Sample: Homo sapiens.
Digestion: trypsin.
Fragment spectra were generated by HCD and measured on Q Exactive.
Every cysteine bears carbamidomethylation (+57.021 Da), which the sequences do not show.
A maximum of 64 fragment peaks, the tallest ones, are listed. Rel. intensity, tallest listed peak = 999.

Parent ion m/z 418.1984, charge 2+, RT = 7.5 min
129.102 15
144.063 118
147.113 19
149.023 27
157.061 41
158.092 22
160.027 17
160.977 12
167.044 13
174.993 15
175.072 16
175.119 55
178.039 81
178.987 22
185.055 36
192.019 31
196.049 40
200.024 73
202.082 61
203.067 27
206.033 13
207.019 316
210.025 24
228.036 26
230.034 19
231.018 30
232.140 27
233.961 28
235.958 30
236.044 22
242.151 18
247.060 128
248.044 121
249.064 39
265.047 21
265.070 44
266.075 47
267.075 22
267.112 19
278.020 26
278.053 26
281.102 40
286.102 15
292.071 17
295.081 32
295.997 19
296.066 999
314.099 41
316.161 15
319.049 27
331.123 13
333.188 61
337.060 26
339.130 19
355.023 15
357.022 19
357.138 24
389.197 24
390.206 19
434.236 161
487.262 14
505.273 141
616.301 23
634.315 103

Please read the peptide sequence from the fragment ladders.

The precursor, m/z 418.1984 with charge state 2+, has neutral mass 834.382 Da.

y-ion ladder, read starting at the C-terminus, from H2O plus a proton (19.018):
y1 175.119: +156.101 = R
y2 232.140: +57.021 = G
y3 333.188: +101.048 = T
y4 434.236: +101.048 = T
y5 505.273: +71.037 = A
y6 634.315: +129.042 = E
Last y ion to MH+: 201.07 = a gap, perhaps N + S

The b ions, taken from the N-terminus, build up from a proton (1.007):
b2 202.082: +201.075 = a gap, perhaps N + S
b3 331.123: +129.041 = E

That gives [201.075 Da]EATTGR; these steps do not settle the rest.

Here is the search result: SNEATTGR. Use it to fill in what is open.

The gap of 201.075 is SN, calculated 201.075.
Peptide mass: 834.383 Da (calculated).

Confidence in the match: 99%
Peak labels: 158.092 y1-NH3, 175.119 y1, 185.055 b2-NH3, 202.082 b2, 232.140 y2, 314.099 b3-NH3, 316.161 y3-NH3, 331.123 b3, 333.188 y3, 434.236 y4, 487.262 y5-H2O, 505.273 y5, 616.301 y6-H2O, 634.315 y6